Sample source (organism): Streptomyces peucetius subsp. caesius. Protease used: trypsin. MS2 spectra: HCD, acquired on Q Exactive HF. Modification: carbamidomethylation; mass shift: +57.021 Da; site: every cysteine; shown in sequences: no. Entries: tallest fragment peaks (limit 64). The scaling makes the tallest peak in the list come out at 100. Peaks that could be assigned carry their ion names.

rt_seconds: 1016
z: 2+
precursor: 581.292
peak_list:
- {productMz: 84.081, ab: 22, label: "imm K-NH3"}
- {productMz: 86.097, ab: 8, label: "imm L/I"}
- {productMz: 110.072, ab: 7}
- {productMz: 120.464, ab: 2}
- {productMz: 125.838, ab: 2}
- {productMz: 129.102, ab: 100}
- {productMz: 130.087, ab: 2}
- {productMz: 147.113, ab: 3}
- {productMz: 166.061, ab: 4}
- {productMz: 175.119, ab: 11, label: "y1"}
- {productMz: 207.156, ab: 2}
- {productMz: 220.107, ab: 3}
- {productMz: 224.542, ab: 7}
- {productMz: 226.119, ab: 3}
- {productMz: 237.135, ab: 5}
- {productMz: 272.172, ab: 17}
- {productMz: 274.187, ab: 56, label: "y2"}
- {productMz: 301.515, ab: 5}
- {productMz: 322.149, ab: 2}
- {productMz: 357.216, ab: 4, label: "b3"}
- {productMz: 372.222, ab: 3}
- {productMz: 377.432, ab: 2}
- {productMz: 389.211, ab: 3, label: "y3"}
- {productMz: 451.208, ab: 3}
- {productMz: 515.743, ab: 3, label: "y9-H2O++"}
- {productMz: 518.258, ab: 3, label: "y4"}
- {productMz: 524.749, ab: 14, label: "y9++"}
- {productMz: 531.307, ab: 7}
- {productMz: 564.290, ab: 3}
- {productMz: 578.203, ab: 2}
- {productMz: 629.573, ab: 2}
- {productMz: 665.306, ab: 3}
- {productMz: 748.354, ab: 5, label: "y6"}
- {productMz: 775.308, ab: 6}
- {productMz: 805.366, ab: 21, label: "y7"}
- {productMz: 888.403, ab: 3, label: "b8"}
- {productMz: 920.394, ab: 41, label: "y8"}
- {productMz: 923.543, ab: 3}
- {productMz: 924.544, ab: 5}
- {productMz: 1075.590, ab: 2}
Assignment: IKDGTEEDVR
Conf.: 0.99
Chemical formula: C47H80N14O20; Explained intensity: 48%; Measured neutral mass: 1160.569 Da; Order not fixed by the main ion series: T5-E6